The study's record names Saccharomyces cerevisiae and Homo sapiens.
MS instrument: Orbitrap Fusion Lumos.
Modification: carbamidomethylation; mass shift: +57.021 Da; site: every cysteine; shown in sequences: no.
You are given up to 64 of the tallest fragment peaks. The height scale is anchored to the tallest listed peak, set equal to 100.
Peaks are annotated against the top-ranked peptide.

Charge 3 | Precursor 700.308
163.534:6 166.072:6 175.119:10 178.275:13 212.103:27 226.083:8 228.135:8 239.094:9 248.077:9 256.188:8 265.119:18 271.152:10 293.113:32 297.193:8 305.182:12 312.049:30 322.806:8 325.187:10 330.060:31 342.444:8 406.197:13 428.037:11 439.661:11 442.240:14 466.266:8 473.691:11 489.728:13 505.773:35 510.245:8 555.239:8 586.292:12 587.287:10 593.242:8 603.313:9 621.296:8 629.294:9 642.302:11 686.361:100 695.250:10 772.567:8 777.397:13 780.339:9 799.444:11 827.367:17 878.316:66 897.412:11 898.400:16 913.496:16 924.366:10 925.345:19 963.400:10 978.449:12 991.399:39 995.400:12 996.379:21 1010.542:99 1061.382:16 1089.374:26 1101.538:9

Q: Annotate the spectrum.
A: 305.182 -> y(3); 442.240 -> y(4); 686.361 -> y(6); 799.444 -> y(7); 913.496 -> y(8); 1010.542 -> y(9); 505.773 -> y(9)^2+; 271.152 -> b(2); 695.250 -> b(5); 1089.374 -> b(8); 963.400 -> y(16)-NH3^2+; 878.316 -> b(7)-H3PO4; 439.661 -> b(7)-H3PO4^2+; 991.399 -> b(8)-H3PO4; 1061.382 -> a(8); 212.103 -> int(PN); 228.135 -> int(NL); 325.187 -> int(NLP)

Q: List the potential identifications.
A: RNT[+79.9663]QDS[+79.9663]NLPNIPFHASK
Match confidence: confident, 99%

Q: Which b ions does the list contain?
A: b2, b5 and b8.

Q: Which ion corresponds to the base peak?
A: m/z 686.361 is due to y(6), that is, the last 6 residues (PFHASK), charge 1+.